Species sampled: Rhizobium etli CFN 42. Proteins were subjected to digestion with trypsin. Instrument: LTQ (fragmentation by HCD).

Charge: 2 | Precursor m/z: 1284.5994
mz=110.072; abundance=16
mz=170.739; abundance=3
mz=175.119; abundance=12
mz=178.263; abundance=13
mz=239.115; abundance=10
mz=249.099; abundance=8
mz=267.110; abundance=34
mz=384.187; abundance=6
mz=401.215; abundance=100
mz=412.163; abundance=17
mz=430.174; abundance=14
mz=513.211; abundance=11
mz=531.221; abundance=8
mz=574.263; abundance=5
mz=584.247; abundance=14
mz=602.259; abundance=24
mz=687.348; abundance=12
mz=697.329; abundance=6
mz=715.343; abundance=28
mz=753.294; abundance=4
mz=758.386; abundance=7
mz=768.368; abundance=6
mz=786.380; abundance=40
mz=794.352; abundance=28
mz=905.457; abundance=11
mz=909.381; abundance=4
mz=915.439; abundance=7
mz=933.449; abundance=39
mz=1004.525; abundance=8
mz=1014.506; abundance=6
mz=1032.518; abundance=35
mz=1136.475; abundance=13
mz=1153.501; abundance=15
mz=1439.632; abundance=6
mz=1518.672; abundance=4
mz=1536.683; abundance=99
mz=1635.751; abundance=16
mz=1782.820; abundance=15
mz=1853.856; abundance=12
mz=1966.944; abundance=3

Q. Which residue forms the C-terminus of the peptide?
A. It is arginine (R).

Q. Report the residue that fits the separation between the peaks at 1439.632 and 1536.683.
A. Taking the difference yields 97.051, in agreement with proline (P), residue mass 97.053.

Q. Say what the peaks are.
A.
y1 +R 175.119
y3 +PE 401.215
y6 +MFD 794.352
y7 +D 909.381
y9 +PF 1153.501
y12 +GTQ 1439.632
y13 +P 1536.683
y14 +V 1635.751
y15 +F 1782.820
y16 +A 1853.856
y17 +L 1966.944
b2 +HE 267.110
b3 +Y 430.174
b4 +T 531.221
b5 +A 602.259
b6 +L 715.343
b7 +A 786.380
b8 +F 933.449
b9 +V 1032.518
y3-NH3 384.187
y9-NH3 1136.475
y13-H2O 1518.672
b2-H2O 249.099
b3-H2O 412.163
b4-H2O 513.211
b5-H2O 584.247
b6-H2O 697.329
b7-H2O 768.368
b8-H2O 915.439
b9-H2O 1014.506
a2 239.115
a5 574.263
a6 687.348
a7 758.386
a8 905.457
a9 1004.525
internal-PFDMFD 753.294
H immonium 110.072

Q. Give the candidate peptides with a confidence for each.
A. HEYTALAFVPGTQPFDMFDPER, 0.99